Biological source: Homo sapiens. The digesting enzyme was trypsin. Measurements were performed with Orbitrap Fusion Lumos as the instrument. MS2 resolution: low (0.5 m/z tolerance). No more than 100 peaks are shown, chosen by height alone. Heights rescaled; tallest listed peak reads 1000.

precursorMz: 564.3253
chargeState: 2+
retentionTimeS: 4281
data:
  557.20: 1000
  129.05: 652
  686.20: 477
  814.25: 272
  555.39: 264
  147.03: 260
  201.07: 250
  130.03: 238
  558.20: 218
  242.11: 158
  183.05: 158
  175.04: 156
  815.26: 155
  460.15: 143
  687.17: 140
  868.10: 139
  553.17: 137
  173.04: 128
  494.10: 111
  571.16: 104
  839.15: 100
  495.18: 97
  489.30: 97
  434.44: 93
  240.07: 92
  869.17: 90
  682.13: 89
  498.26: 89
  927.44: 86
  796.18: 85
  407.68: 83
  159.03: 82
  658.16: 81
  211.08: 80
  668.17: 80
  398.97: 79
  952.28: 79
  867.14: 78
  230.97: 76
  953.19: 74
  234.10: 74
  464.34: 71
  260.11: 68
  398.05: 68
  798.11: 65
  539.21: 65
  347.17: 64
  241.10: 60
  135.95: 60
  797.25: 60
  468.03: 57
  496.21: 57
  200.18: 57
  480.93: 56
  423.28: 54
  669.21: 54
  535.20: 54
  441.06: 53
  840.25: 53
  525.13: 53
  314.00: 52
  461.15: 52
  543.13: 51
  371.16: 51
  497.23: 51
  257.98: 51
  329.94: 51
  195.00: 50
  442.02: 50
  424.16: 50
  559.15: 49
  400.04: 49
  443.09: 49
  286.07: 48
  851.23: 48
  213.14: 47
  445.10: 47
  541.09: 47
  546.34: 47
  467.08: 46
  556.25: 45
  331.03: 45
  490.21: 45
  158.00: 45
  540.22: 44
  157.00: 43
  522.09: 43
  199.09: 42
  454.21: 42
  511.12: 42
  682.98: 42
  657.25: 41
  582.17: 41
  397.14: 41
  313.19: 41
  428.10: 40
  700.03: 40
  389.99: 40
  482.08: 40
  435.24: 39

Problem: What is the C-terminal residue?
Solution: Lysine [K].

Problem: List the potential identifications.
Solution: TVIDKSHLSK, probability 90%; or TVIKDSHLSK, probability 5%
The peaks leave doubt about the order of one residue pair.

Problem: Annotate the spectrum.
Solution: 147.03 = y1, 234.10 = y2, 347.17 = y3, 571.16 = y5, 814.25 = y7, 407.68 = y7 2+, 927.44 = y8, 201.07 = b2, 314.00 = b3, 557.20 = b5, 129.05 = y1-H2O, 553.17 = y5-H2O, 183.05 = b2-H2O, 539.21 = b5-H2O, 173.04 = a2, 555.39 = parent-H2O 2+, 558.20 = b5 13C, 815.26 = y7 13C